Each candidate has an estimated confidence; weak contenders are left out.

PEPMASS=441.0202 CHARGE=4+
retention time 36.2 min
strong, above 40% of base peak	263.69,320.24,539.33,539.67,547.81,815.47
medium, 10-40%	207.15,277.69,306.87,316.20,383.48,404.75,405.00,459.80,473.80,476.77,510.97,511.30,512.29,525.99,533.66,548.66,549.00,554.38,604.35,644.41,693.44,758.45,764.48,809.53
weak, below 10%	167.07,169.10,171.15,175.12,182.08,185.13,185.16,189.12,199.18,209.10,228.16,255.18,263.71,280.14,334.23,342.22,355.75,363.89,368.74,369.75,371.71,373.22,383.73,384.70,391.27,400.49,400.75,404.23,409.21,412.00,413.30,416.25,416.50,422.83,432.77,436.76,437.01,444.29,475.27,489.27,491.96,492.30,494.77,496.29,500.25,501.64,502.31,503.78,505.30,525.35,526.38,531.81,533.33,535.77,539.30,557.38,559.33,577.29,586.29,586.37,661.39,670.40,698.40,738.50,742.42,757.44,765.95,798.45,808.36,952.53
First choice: GKRVLIAAHGNSLRGIV
Estimated confidence: 99%
PTMs: none | Chemical formula: C77H137N27O20 | Share of listed intensity explained: 46% | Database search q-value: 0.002 | Neutral mass: 1760.052 Da | Residues the ladder does not order: G1-K2, V4-L5
Peak assignments: 169.10 b2-NH3; 277.69 b5(2+); 280.14 internal AAH; 316.20 b9(3+); 334.23 b6(2+); 342.22 b3; 369.75 b7(2+); 373.22 b11(3+); 436.76 parent-NH3(4+); 437.01 parent-NH3(4+)+i; 444.29 y4; 473.80 b9(2+); 476.77 y9(2+); 491.96 b14(3+); 492.30 b14(3+)+i; 502.31 b10(2+); 503.78 y10-NH3(2+); 510.97 b15(3+); 511.30 b15(3+)+i; 512.29 y10(2+); 525.99 y15(3+); 526.38 a5; 539.30 y11-NH3(2+); 547.81 y11(2+); 548.66 b16(3+); 549.00 b16(3+)+i; 554.38 b5; 557.38 y5; 559.33 b11(2+); 604.35 y12(2+); 644.41 y6; 738.50 b7; 757.44 b15-NH3(2+); 758.45 y7; 765.95 b15(2+); 798.45 y8-NH3; 809.53 b8; 815.47 y8; 952.53 y9

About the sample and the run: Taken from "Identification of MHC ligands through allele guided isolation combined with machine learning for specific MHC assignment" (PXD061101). The sample was obtained from Homo sapiens. Protease digestion: not performed. The fragmentation method was HCD, and the measurements were made on Q Exactive.